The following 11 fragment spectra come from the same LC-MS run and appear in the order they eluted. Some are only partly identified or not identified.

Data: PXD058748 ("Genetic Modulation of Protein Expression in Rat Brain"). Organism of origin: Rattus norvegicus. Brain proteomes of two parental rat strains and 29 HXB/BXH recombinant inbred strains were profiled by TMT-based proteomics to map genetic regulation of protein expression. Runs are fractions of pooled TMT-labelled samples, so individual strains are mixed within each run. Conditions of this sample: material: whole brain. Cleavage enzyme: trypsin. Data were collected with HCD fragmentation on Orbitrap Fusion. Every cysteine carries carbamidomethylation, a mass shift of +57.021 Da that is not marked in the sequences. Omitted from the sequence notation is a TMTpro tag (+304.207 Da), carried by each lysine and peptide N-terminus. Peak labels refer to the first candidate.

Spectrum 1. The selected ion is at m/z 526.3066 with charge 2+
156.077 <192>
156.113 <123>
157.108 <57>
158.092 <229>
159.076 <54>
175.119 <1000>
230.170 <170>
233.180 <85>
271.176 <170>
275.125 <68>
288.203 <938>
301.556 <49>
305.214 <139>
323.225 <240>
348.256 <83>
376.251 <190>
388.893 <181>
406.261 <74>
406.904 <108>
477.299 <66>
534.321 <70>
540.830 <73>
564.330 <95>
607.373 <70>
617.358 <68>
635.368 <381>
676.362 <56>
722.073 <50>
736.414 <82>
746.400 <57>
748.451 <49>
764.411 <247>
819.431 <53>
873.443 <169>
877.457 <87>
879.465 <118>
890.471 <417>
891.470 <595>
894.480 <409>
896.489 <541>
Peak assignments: 157.108 is y1-H2O; 158.092 is y1-NH3; 159.076 is int. TG; 175.119 is y1; 271.176 is y2-NH3; 288.203 is y2; 305.214 is intact tag; 406.261 is b1; 477.299 is b2; 607.373 is a4; 617.358 is b4-H2O; 635.368 is b4; 736.414 is a5; 746.400 is b5-H2O; 764.411 is b5
Matches: {"TATGELR": "fair"}

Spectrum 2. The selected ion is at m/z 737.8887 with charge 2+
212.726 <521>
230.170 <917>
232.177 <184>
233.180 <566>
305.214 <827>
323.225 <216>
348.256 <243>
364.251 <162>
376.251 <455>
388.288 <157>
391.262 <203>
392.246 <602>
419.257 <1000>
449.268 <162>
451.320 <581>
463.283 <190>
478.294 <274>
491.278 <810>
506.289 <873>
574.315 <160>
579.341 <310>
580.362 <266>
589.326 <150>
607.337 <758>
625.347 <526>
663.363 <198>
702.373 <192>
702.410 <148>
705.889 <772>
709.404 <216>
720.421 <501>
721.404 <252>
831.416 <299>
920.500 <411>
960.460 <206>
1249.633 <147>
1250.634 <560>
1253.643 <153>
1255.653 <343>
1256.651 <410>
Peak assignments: 305.214 is intact tag; 451.320 is y1; 463.283 is a2; 491.278 is b2; 580.362 is y2; 702.373 is b4-CH4SO; 705.889 is parent-CH4SO²⁺; 709.404 is y3; 831.416 is b5-CH4SO; 920.500 is y5-CH4SO; 960.460 is b6-CH4SO
Matches: {"GEQM(ox)EEK": "tentative"}

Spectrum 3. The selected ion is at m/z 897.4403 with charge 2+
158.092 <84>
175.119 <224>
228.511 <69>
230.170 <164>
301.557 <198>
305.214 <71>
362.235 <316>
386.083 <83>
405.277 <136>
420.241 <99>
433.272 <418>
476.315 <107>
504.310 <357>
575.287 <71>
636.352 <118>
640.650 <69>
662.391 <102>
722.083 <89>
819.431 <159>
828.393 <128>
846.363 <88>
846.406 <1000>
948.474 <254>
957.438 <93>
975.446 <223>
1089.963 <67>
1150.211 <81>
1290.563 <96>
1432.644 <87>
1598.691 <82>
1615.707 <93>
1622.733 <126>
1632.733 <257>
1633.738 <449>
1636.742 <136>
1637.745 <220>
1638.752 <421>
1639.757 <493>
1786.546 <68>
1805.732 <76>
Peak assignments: 158.092 is y1-NH3; 175.119 is y1; 305.214 is intact tag; 362.235 is b1; 405.277 is a2; 433.272 is b2; 476.315 is a3; 504.310 is b3; 575.287 is y6; 819.431 is b5; 828.393 is y9-H2O; 846.406 is y9; 948.474 is b6; 957.438 is y10-H2O; 975.446 is y10; 1290.563 is y12; 1432.644 is y14
Matches: {"GAAWEEPSSGNGTAR": "firm"}
Molecular formula: C69[13C]7H117N21[15N]2O27 | Protein's organism: Rattus norvegicus

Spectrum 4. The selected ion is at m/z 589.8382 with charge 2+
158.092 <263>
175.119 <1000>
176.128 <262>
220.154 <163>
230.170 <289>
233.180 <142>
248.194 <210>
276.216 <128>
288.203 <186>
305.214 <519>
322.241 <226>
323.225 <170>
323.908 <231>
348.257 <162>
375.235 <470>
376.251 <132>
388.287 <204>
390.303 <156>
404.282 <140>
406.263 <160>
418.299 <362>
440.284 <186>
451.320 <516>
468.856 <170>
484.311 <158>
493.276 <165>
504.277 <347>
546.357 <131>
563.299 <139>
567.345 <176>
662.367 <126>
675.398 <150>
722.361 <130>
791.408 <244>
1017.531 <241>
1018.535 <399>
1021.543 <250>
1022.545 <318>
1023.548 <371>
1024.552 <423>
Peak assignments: 158.092 is y1-NH3; 175.119 is y1; 288.203 is y2; 305.214 is intact tag; 375.235 is y3; 390.303 is a1; 418.299 is b1; 504.277 is y4; 546.357 is b2; 675.398 is b3
Matches: {"IQEESLR": "tentative", "LQEESLR": "speculative"}
The I/L forms fit the peaks equally well.

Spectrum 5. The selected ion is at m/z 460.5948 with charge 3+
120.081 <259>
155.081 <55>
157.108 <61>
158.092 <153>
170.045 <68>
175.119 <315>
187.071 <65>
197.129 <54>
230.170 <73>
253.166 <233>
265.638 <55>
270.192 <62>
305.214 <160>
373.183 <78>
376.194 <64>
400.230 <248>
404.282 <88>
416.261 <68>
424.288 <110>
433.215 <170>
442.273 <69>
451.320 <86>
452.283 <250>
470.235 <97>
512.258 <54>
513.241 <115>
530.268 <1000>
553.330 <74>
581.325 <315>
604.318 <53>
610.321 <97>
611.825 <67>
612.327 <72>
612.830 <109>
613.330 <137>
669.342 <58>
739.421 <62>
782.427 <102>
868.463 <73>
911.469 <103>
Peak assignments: 120.081 is Imm-F; 155.081 is int. PG; 157.108 is y1-H2O; 158.092 is y1-NH3; 175.119 is y1; 265.638 is y6²⁺; 270.192 is int. LR; 305.214 is intact tag; 376.194 is y4; 400.230 is y8²⁺; 424.288 is a1; 433.215 is y5; 452.283 is b1; 512.258 is y6-H2O; 513.241 is y6-NH3; 530.268 is y6; 553.330 is a2; 581.325 is b2; 669.342 is y7-NH3; 782.427 is y8-NH3; 911.469 is y9-NH3
Matches: {"FELRPGSGGR": "good"}
Molecular formula: C54[13C]7H99N17[15N]2O17 | Protein's organism: Rattus norvegicus

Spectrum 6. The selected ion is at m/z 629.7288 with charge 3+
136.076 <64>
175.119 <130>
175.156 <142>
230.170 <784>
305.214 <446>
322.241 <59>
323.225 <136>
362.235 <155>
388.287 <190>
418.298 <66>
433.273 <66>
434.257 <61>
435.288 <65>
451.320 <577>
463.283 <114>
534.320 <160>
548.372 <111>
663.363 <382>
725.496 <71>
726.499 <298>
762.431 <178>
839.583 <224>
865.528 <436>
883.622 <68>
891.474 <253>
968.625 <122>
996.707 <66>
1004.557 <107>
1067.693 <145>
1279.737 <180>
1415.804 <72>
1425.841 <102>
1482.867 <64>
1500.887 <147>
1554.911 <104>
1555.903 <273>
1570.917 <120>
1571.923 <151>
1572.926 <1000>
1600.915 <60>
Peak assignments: 305.214 is intact tag; 418.298 is b1; 451.320 is y1; 762.431 is b4; 883.622 is y2; 891.474 is b5; 996.707 is y3; 1004.557 is b6
Matches: {"LTNEELKK": "good"}
Molecular formula: C66[13C]21H150N14[15N]6O24 | Protein's organism: Rattus norvegicus

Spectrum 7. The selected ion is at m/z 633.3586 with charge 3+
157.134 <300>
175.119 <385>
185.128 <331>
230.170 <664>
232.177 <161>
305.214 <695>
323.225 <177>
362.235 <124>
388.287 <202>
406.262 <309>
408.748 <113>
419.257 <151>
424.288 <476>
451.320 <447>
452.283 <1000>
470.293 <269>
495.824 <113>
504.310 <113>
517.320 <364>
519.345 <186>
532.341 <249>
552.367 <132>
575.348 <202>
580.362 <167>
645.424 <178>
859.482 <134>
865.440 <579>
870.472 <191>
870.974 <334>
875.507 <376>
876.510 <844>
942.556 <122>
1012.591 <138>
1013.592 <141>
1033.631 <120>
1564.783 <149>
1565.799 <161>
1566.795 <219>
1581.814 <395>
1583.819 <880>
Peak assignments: 305.214 is intact tag; 406.262 is b1; 408.748 is y4-NH3²⁺; 451.320 is y1; 517.320 is y6²⁺; 519.345 is b2; 580.362 is y2; 865.440 is b5; 1033.631 is y6
Matches: {"TLCADLSPREK": "fair"}

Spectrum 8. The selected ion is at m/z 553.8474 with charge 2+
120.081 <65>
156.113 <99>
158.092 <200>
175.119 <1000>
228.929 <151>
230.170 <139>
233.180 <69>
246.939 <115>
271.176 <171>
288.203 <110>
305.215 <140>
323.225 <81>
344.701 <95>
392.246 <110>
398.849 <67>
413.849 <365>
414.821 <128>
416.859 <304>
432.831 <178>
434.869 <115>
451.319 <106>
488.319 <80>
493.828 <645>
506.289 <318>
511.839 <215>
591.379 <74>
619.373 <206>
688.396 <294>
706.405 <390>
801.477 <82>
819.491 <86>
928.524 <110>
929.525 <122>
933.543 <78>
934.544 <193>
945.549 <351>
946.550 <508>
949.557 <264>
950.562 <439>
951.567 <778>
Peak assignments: 158.092 is y1-NH3; 175.119 is y1; 271.176 is y2-NH3; 288.203 is y2; 305.215 is intact tag; 392.246 is b1; 488.319 is y4; 506.289 is b2; 591.379 is a3; 619.373 is b3; 688.396 is b4-H2O; 706.405 is b4; 801.477 is b5-H2O; 819.491 is b5
Matches: {"SNISILR": "good"}
Molecular formula: C42[13C]7H88N12[15N]2O14 | Protein's organism: Rattus norvegicus

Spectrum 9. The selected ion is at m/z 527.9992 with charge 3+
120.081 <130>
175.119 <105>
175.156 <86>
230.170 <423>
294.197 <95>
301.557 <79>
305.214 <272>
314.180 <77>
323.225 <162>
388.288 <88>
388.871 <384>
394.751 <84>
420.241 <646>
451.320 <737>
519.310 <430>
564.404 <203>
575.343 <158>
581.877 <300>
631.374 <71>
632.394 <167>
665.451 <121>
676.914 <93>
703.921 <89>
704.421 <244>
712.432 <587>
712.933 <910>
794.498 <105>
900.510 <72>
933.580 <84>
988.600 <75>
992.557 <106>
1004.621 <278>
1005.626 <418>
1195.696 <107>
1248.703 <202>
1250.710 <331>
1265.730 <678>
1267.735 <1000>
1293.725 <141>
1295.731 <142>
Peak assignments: 305.214 is intact tag; 394.751 is b4²⁺; 420.241 is b1; 451.320 is y1; 519.310 is b2; 564.404 is y2; 581.877 is y7²⁺; 632.394 is b3; 665.451 is y3; 794.498 is y4; 900.510 is b5-NH3
Matches: {"DVLRETIK": "firm"}
Molecular formula: C58[13C]14H126N14[15N]4O20

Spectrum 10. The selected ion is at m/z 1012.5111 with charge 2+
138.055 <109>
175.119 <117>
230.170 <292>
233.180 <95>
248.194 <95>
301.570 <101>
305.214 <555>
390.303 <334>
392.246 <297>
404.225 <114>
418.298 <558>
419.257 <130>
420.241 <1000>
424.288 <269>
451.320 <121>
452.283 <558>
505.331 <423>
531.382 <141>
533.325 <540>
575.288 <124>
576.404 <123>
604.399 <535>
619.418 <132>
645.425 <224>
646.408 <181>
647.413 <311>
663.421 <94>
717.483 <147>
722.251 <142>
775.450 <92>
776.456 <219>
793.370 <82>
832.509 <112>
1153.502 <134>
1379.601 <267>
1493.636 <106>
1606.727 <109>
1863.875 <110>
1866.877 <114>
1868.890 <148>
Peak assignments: 175.119 is y1; 305.214 is intact tag; 390.303 is a1; 418.298 is b1; 531.382 is b2; 575.288 is y5; 645.425 is b3; 1153.502 is y10; 1379.601 is y12; 1493.636 is y13; 1606.727 is y14
Matches: {"LINPENMGFEQSGQR": "good"}
Molecular formula: C80[13C]7H139N23[15N]2O28S | Protein's organism: Rattus norvegicus

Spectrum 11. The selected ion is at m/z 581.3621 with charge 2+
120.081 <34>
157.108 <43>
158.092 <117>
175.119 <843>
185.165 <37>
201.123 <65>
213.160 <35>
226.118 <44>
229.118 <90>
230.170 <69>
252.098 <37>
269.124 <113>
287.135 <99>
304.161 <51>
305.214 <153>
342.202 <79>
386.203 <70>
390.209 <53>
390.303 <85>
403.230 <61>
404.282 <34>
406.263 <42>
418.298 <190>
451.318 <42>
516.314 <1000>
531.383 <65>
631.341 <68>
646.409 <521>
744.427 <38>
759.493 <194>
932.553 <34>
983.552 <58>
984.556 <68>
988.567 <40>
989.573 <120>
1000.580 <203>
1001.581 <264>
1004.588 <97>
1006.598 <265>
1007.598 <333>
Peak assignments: 157.108 is y1-H2O; 158.092 is y1-NH3; 175.119 is y1; 185.165 is int. IV-CO; 201.123 is int. ID-CO; 213.160 is int. IV; 229.118 is int. ID; 287.135 is y2-NH3; 304.161 is y2; 305.214 is intact tag; 342.202 is int. IDI; 386.203 is y3-NH3; 390.303 is a1; 403.230 is y3; 418.298 is b1; 516.314 is y4; 531.383 is b2; 631.341 is y5; 646.409 is b3; 744.427 is y6; 759.493 is b4
Matches: {"LIDIVER": "tentative", "LIDVIER": "speculative", "LLDVLER": "speculative"}